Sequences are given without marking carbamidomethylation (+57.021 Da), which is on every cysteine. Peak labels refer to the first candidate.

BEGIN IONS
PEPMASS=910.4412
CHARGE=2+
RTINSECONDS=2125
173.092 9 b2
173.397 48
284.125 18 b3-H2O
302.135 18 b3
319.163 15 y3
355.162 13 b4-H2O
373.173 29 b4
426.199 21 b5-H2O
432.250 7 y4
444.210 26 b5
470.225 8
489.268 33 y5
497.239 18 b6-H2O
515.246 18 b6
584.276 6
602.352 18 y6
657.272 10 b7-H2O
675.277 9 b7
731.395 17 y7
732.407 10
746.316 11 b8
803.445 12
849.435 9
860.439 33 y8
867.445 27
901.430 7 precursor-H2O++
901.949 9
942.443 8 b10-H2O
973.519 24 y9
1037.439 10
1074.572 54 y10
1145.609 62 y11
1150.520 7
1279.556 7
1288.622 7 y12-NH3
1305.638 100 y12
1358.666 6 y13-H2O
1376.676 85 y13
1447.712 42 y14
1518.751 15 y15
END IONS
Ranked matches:
1) ATEAAACATLEEIGLGDK | 0.99
Chemical formula: C75H126N20O30S; From protein: Transketolase (tkt3, A0A0D8FUT9); Residues: 664-681; Stretches of unproven order: A1-T2, G16-K18

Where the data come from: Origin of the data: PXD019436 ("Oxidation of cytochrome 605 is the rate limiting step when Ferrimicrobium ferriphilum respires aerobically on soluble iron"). The analysed material came from Ferrimicrobium acidiphilum DSM 19497. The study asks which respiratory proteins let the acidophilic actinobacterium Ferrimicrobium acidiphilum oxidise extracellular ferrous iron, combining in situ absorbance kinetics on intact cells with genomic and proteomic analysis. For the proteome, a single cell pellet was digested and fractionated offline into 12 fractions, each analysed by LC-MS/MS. Conditions of this sample: run type: fraction series; strain: DSM 19497; material: cells; fraction: basic reverse phase fraction 06. The protease here was trypsin. The instrument in this experiment was Orbitrap Fusion; ions were fragmented by HCD.